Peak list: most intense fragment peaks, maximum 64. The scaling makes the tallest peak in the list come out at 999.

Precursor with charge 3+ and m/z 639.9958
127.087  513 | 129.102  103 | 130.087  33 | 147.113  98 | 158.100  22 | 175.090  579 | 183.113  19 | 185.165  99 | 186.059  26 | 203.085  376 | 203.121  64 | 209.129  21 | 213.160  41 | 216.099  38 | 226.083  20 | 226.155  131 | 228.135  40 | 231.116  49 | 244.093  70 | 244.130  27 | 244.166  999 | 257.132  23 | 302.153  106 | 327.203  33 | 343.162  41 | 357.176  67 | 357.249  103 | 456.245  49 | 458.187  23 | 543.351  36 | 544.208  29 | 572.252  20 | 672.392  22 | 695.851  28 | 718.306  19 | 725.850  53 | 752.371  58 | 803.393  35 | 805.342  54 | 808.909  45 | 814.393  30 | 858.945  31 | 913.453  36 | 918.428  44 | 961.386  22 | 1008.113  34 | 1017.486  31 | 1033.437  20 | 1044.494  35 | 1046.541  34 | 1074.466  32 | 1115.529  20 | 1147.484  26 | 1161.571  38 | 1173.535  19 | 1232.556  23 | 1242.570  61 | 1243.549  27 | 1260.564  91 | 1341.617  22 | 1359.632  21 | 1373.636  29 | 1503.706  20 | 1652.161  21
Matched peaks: 147.113 -> y1, 244.166 -> y2, 357.249 -> y3, 543.351 -> y5, 672.392 -> y6, 1161.571 -> y10, 752.371 -> y13++, 808.909 -> y14++, 203.085 -> b2, 302.153 -> b3, 1115.529 -> b10, 129.102 -> y1-H2O, 130.087 -> y1-NH3, 226.155 -> y2-H2O, 175.090 -> a2, 185.165 -> internal VL-CO, 203.121 -> internal MV-CO, 213.160 -> internal VL, 216.099 -> internal NE-CO, 226.083 -> internal NE-H2O, 228.135 -> internal LN, 231.116 -> internal MV, 244.093 -> internal NE, 244.130 -> internal DK, 327.203 -> internal VLN, 343.162 -> internal NEV, 357.176 -> internal LNE, 456.245 -> internal VLNE, 458.187 -> internal NEVD
Peptide call: AMVLNEVDKDMESVIPK (prob. 99%)
PTMs: none
Calculated mass: 1916.9587 Da
Bond coverage: 10 of 16
Protein match: Oxysterol-binding protein-related protein 1 (OSBPL1A, Q9BXW6)
Protein positions: 853-869
Observed mass: 1916.966 Da

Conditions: Sample from Homo sapiens. Recorded for this sample: clinical group: histologically normal; time: adult; material: retina; extract: basic reversed-phase peptide fractionation; method: basic reversed-phase fractionation, LTQ Orbitrap Elite; fraction: 09. The spectra were recorded with HCD fragmentation.